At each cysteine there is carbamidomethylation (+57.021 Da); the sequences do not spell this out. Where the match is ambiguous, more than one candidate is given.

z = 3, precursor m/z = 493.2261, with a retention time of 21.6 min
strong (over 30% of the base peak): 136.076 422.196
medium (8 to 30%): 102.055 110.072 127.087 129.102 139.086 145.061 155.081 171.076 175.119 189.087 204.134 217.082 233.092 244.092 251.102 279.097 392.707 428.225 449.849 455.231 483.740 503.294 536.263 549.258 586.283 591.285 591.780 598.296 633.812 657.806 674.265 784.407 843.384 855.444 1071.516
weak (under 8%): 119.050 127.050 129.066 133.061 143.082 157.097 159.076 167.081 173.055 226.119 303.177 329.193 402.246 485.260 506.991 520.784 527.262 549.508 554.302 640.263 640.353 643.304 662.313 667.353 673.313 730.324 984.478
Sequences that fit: {"YN(+0.98)QSEAGSHTVQR": "98%"}
Modified residues: deamidation on N2
Formula: C60H92N20O24
Error: -1.9 ppm
Intensity explained: 51%
Precursor neutral mass: 1476.656 Da
Ion assignments:
175.119 → y1
303.177 → y2
402.246 → y3
503.294 → y4
640.353 → y5
784.407 → y7
392.707 → y7 2+
855.444 → y8
428.225 → y8 2+
984.478 → y9
1071.516 → y10
536.263 → y10 2+
657.806 → y12 2+
279.097 → b2
483.740 → y9-H2O 2+
527.262 → y10-H2O 2+
591.285 → y11-H2O 2+
591.780 → y11-NH3 2+
251.102 → a2
127.050 → internal GS-H2O
129.066 → internal AG
145.061 → internal GS
189.087 → internal SE-CO
217.082 → internal SE
244.092 → internal N(+0.98)Q
102.055 → E immonium
110.072 → H immonium
136.076 → Y immonium

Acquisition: The sample was sourced from Homo sapiens. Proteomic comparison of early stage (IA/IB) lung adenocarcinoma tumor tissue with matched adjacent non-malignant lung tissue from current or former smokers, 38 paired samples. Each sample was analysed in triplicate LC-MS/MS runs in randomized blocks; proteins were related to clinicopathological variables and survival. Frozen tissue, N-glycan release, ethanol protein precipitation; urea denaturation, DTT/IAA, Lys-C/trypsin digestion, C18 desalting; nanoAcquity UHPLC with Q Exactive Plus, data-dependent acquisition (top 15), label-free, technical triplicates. Conditions of this sample: material: lung tissue; clinical group: adjacent non-malignant lung tissue; method: nanoLC-MS/MS, Q Exactive Plus, data-dependent, label-free. Note that fragmentation was by HCD.